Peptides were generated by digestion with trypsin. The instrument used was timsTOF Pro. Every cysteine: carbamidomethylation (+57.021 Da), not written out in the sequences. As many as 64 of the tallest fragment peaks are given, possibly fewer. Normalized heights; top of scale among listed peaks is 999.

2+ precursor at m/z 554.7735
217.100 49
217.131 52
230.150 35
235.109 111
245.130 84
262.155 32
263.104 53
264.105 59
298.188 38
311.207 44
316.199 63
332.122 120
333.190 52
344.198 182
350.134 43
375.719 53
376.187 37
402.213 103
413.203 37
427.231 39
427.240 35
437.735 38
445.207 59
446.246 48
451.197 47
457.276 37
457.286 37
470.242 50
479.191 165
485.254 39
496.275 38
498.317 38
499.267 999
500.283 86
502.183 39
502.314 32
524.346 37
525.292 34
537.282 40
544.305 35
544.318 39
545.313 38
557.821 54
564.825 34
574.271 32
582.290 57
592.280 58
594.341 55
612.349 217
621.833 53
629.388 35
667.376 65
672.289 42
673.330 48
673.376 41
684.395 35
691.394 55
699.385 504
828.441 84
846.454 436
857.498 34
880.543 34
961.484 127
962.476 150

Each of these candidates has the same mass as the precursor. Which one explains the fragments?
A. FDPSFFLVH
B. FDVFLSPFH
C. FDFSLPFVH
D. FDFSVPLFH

Option C.

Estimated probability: 0.99
Labelled peaks: 499.267 y_4+; 699.385 y_6+; 846.454 y_7+; 612.349 y_5+; 344.198 internal PFV; 479.191 b_4-H2O+; 961.484 y_8+; 235.109 a_2+; 402.213 y_3+; 245.130 internal PF; 828.441 y_7-H2O+; 592.280 b_5-H2O+; 263.104 b_2+; 350.134 internal DFS; 457.286 internal LPFV